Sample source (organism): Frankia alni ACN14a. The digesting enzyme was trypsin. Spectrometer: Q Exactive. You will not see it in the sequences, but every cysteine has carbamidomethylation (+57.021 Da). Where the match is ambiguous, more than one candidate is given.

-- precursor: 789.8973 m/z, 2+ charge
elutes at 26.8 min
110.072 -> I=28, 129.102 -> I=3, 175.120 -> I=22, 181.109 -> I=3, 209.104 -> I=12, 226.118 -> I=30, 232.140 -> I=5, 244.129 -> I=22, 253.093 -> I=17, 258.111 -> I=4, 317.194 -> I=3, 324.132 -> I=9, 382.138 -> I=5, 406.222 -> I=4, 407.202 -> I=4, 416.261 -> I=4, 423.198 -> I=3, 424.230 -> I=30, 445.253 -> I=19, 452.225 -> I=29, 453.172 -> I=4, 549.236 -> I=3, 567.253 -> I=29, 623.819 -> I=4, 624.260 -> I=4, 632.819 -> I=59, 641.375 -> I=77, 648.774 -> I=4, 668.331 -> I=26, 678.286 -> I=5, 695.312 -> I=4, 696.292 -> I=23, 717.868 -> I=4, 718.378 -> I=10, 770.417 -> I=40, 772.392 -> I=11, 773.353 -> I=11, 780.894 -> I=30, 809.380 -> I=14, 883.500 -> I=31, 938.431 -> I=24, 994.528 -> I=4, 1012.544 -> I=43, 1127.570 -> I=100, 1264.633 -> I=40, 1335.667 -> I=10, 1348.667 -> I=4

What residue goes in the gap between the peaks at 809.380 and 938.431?
The peaks are 129.051 apart, matching glutamate (E) with residue mass 129.043.

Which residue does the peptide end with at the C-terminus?
Arginine (R).

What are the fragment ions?
175.120: y1 +R, 232.140: y2 +G, 445.253: y5 +GGV, 641.375: y7 +PV, 770.417: y8 +E, 883.500: y9 +I, 1012.544: y10 +E, 1127.570: y11 +D, 1264.633: y12 +H, 632.819: y12^2+, 1335.667: y13 +A, 668.331: y13^2+, 717.868: y14^2+ +V, 244.129: b3 +GSV, 452.225: b5 +AH, 567.253: b6 +D, 696.292: b7 +E, 809.380: b8 +I, 938.431: b9 +E, 994.528: y10-H2O, 623.819: y12-H2O^2+, 226.118: b3-H2O, 549.236: b6-H2O, 678.286: b7-H2O, 424.230: a5, 780.894: precursor-H2O^2+, 181.109: AH-CO internal, 209.104: AH internal, 253.093: HD internal, 324.132: AHD internal, 382.138: HDE internal, 423.198: VAHD internal, 453.172: AHDE internal, 110.072: imm H

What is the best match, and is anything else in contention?
GSVAHDEIEPVGGVGR
Assignment confidence: 99%

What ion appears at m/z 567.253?
Ion b6 is the peak at m/z 567.253: the first 6 residues (GSVAHD), charge 1+.

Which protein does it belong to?
Chorismate synthase (aroC, Q0RF70), residues 273 to 288.

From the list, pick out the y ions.
y1, y2, y5, y7, y8, y9, y10, y11, y12, y13 and y14.

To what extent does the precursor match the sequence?
Since the calculated m/z is 789.8972, the error works out to +0.2 ppm.